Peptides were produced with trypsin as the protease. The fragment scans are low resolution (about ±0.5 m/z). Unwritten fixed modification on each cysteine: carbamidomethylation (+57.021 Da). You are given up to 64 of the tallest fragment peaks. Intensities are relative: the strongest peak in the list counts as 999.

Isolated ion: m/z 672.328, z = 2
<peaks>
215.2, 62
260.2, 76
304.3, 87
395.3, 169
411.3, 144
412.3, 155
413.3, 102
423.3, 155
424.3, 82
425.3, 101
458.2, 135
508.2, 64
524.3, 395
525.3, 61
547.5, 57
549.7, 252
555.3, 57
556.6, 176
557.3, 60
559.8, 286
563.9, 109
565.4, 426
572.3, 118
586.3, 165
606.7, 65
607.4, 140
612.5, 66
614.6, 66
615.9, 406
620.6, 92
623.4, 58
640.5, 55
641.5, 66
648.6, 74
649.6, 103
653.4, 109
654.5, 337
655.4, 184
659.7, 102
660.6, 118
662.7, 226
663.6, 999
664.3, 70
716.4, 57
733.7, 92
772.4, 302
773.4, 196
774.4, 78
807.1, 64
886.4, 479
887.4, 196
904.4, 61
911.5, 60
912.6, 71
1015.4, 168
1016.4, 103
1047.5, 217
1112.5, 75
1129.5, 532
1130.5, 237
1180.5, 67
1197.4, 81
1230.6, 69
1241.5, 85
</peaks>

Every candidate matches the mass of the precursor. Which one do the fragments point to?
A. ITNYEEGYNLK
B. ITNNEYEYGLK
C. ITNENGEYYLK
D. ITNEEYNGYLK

Option C: ITNENGEYYLK. b and y ions that find a matching peak: 10 for A, 11 for B, 15 for C and 12 for D.

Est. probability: 99%
Marked peaks:
- 215.2: b2
- 260.2: y2
- 423.3: y3
- 458.2: b4
- 508.2: y8²⁺
- 555.3: b5-NH3
- 565.4: y9²⁺
- 572.3: b5
- 586.3: y4
- 615.9: y10²⁺
- 663.6: p-H2O²⁺
- 772.4: y6
- 773.4: y6 isotope
- 886.4: y7
- 887.4: y7 isotope
- 904.4: b8-NH3
- 1015.4: y8
- 1016.4: y8 isotope
- 1112.5: y9-NH3
- 1129.5: y9
- 1130.5: y9 isotope
- 1180.5: b10-NH3
- 1197.4: b10
- 1230.6: y10